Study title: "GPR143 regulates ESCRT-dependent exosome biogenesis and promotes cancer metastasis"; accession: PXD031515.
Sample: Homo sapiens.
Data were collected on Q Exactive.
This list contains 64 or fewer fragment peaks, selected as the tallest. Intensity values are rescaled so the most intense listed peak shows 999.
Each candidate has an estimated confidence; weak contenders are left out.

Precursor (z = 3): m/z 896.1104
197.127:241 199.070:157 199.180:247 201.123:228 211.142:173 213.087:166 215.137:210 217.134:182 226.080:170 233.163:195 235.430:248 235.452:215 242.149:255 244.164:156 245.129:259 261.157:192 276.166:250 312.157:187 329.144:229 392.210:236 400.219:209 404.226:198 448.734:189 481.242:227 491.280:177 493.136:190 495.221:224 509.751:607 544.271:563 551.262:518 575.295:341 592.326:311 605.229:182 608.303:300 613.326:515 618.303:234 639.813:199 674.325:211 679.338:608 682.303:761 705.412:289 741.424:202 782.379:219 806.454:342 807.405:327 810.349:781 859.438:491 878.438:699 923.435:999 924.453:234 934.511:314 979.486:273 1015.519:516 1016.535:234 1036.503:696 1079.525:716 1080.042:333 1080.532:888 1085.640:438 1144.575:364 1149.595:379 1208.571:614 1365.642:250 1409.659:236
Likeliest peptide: HEDLLAQATGIESLEGVLQMM(+15.99)QTR [0.95]
PTMs: oxidation on M21; Formula: C112H188N32O40S2; Error: -0.3 ppm; Explained intensity: 62%; Backbone bonds with an ion: 18 of 23; Source protein: Conserved oligomeric Golgi complex subunit 5 (COG5, Q9UP83); Location: 114-137; Observed mass: 2685.309 Da
Assigned peaks: 923.435 [y7]; 1080.532 [y9 13C]; 810.349 [y6]; 682.303 [y5]; 1079.525 [y9]; 878.438 [b8]; 1036.503 [b10]; 1208.571 [y10]; 679.338 [b6]; 509.751 [b10-H2O++]; 551.262 [y4]; 1015.519 [y9-CH4SO]; 859.438 [y7-CH4SO]; 1149.595 [b11]; 1144.575 [y21-NH3++]; 575.295 [b11++]; 807.405 [b7]; 608.303 [b5]; 979.486 [b9]; 242.149 [int(LQ)]; 1365.642 [b13]; 276.166 [y2]; 924.453 [y7 13C]; 618.303 [y5-CH4SO]; 1016.535 [y9-CH4SO 13C]; 201.123 [int(SL)]; 481.242 [b9-H2O++]; 495.221 [b4]; 674.325 [b13-H2O++]; 639.813 [b12++]; 404.226 [y3]